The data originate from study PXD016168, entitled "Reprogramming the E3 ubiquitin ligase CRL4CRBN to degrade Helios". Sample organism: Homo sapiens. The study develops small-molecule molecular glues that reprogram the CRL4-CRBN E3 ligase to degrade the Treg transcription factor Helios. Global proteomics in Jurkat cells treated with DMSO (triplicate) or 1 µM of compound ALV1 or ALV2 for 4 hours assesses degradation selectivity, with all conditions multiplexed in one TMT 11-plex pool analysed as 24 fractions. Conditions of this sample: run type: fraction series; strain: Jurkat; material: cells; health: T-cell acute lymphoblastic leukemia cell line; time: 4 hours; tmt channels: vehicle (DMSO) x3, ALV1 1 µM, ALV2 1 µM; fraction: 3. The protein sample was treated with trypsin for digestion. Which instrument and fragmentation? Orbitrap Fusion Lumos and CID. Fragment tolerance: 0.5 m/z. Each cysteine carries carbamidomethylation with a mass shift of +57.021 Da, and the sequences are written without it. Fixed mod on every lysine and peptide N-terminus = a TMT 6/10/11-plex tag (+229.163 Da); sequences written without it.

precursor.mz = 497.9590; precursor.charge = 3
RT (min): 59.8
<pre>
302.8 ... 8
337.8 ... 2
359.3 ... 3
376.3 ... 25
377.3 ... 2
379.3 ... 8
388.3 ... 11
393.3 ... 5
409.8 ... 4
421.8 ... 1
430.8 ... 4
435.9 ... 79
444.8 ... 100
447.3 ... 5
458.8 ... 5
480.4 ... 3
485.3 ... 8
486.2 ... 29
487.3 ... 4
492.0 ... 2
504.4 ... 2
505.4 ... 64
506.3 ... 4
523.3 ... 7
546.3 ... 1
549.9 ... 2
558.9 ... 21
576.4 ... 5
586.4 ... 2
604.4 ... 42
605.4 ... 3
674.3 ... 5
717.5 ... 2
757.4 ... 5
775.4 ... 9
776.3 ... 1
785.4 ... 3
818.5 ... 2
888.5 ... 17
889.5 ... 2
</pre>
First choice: GCVQTLVEK
ID confidence: 0.99
Close rivals: n/a
Precursor mass error: +1.3 ppm | Intensity explained: 86% | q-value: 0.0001 | From protein: Transportin-3 (TNPO3, Q9Y5L0) | Organism: Homo sapiens | Measured neutral mass: 1490.855 Da | Residues the ladder does not order: G1-C2
Assignments: 302.8: y3^2; 376.3: y1; 377.3: y1 M+1; 379.3: b5-H2O^2; 388.3: b5^2; 409.8: y5^2; 435.9: b6-H2O^2; 444.8: b6^2; 447.3: b2; 485.3: b7-H2O^2; 505.4: y2; 506.3: y2 M+1; 523.3: y7^2; 546.3: b3; 549.9: b8-H2O^2; 558.9: b8^2; 604.4: y3; 605.4: y3 M+1; 674.3: b4; 717.5: y4; 757.4: b5-H2O; 775.4: b5; 776.3: b5 M+1; 888.5: b6; 889.5: b6 M+1